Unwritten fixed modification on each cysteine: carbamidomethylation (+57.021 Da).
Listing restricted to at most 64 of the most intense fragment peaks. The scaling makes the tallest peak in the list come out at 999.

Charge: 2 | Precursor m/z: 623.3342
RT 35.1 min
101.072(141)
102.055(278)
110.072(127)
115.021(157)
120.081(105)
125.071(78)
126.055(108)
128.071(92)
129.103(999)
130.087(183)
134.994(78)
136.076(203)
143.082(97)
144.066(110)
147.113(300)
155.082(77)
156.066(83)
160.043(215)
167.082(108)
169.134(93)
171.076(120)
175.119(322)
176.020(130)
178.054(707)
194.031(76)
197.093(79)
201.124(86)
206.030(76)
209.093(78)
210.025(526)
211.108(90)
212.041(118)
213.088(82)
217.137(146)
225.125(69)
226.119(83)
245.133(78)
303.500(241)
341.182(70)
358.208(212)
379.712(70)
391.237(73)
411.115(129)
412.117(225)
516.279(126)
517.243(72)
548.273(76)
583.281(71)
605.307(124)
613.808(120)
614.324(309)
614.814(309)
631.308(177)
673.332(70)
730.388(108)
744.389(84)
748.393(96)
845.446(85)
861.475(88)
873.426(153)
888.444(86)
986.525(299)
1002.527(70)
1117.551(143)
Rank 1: KMIELDGTPNK, probability 99%
PTMs: none
Theoretical neutral mass: 1244.6435 Da
Bonds covered: 8 of 10
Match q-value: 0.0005
Neutral mass: 1244.654 Da
Order taken from the database: G7-T8, P9-N10
Fragment annotation:
- immonium E, 102.055
- y1-H2O, 129.103
- y1-NH3, 130.087
- y1, 147.113
- y3-NH3, 341.182
- y3, 358.208
- y5, 516.279
- precursor-H2O++, 614.324
- precursor-NH3++, 614.814
- y6, 631.308
- b6, 730.388
- y7, 744.389
- y8, 873.426
- b8, 888.444
- y9, 986.525
- y10, 1117.551

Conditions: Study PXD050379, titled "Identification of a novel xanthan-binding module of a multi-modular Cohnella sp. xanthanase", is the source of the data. Sample: Cohnella sp. Protein digestion was performed with trypsin. MS2 spectra: HCD, acquired on Q Exactive HF.